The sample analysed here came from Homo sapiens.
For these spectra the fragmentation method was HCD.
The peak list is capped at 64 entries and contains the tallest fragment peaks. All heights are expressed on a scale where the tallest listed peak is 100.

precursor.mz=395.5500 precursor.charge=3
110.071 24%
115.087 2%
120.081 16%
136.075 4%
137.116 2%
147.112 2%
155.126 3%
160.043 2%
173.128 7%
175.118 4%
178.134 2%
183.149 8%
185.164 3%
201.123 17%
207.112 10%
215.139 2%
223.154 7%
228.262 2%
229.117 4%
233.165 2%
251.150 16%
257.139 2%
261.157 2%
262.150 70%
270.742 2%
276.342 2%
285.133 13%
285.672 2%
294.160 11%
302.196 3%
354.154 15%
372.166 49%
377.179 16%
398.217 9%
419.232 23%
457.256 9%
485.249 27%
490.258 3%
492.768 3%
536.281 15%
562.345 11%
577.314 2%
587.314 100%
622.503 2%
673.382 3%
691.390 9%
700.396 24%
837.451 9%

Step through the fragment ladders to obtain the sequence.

Neutral precursor mass: 1183.628 Da, from m/z 395.5500 at charge 3+.

For the y series, read from the C-terminus and start from water plus a proton (19.018):
y1 175.118: +156.100 = R
y2 262.150: +87.032 = S
y3 377.179: +115.029 = a mass that would fit D
y4 490.258: +113.079 = L/I
y5 587.314: +97.056 = P
y6 700.396: +113.082 = L/I
y7 837.451: +137.055 = H
How far from the last y ion to MH+? 347.18 = an unassigned stretch

b series, read from the N-terminus, beginning at a proton (1.007):
b2 201.123: +200.116 = a gap that could be L/I + S, or T + V
b4 485.249: +284.126 = a gap that could be F + H

b 201.123 plus y 837.451 differs from the neutral mass plus two protons by 147.07 = F

So far the sequence reads <gap 200.116>FHLPL<gap 115.029>SR, with masses in place of the unread parts. Each L may be isoleucine.

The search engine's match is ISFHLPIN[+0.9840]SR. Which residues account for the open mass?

- IS: calculated 200.116, observed 200.116
- N[+0.9840]: calculated 115.027, observed 115.029
Its calculated mass is 1183.635 Da, and the precursor gives 1183.628.

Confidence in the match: firm, 99%
Annotated peaks: [(175.12, "y1+"), (262.15, "y2+"), (377.18, "y3+"), (490.26, "y4+"), (587.31, "y5+"), (294.16, "y5++"), (700.40, "y6+"), (837.45, "y7+"), (419.23, "y7++"), (492.77, "y8++"), (536.28, "y9++"), (201.12, "b2+"), (485.25, "b4+"), (173.13, "a2+"), (457.26, "a4+"), (223.15, "internal-HL-CO"), (229.12, "internal-IN[+0.9840]"), (251.15, "internal-HL"), (257.14, "internal-FH-CO"), (285.13, "internal-FH"), (354.15, "internal-SFH-H2O"), (372.17, "internal-SFH"), (398.22, "internal-FHL"), (110.07, "imm. H"), (120.08, "imm. F")]